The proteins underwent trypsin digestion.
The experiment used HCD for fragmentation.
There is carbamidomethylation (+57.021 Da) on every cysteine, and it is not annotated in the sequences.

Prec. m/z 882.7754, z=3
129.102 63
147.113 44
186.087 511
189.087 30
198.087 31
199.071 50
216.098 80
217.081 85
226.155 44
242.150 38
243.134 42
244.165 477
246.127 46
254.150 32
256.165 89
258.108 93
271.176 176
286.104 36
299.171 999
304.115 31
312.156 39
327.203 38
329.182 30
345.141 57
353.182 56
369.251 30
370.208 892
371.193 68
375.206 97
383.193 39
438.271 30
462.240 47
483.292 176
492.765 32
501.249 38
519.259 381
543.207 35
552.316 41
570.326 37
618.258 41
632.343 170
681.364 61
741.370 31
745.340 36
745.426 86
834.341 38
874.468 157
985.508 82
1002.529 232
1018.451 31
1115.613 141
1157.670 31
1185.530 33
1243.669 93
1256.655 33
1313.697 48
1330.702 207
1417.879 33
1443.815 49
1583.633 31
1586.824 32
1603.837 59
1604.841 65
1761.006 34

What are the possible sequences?
(+43.01)-AALALSESEQCLSQIQELIGSMPK 99%

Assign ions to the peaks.
129.102: y1-H2O+
147.113: y1+
186.087: b2+
189.087: int(SE-CO)
198.087: int(SQ-H2O)
199.071: int(SE-H2O)
216.098: int(SQ)
217.081: int(SE)
226.155: y2-H2O+
242.150: int(QI)
243.134: int(EL)
244.165: y2+
256.165: int(ALA)
258.108: int(EQ)
271.176: a3+
286.104: int(SES-H2O)
299.171: b3+
304.115: int(SES)
329.182: int(LSQ)
345.141: int(SEQ)
353.182: int(IQE-H2O)
369.251: int(ALAL)
370.208: b4+
371.193: int(IQE)
375.206: y3+
462.240: y4+
483.292: b5+
492.765: y9-H2O++
501.249: y5-H2O+
519.259: y5+
552.316: b6-H2O+
570.326: b6+
632.343: y6+
745.426: y7+
874.468: y8+
985.508: y9-NH3+
1002.529: y9+
1115.613: y10+
1185.530: b11-H2O+
1243.669: y11+
1330.702: y12+

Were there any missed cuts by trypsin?
No, none.